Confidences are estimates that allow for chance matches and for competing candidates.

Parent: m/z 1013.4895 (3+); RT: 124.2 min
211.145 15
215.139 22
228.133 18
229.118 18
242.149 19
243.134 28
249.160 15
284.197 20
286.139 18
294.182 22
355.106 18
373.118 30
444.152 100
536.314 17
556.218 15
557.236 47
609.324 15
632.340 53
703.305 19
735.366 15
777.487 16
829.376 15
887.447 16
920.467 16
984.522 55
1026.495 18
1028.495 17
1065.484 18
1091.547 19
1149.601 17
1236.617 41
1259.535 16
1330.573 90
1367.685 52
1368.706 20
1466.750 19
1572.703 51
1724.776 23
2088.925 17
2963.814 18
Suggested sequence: C(cam)TQ(-nh3)ALYHSSIDALEVMSDQELKELFK
Conf.: 0.40
Next best: -
Interpreted peaks: 294.182 y2; 536.314 y4; 777.487 y6; 1149.601 y9; 1367.685 y11; 1466.750 y12; 1091.547 y19^2; 373.118 b3; 444.152 b4; 557.236 b5; 1259.535 b11; 1330.573 b12; 1572.703 b14; 355.106 b3-H2O; 215.139 int LE-CO; 229.118 int ID; 243.134 int LE

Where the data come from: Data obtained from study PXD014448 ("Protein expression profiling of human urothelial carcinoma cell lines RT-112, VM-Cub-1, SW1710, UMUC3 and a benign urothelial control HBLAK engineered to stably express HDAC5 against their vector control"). organism=Homo sapiens. Conditions of this sample: strain: HBLAK; material: cultured cells; genotype: empty vector control; health: benign urothelial; medium: CnT-Prime epithelial culture medium. The protein sample was treated with trypsin for digestion. Mass spectrometer: Q Exactive. Fragmentation method: HCD.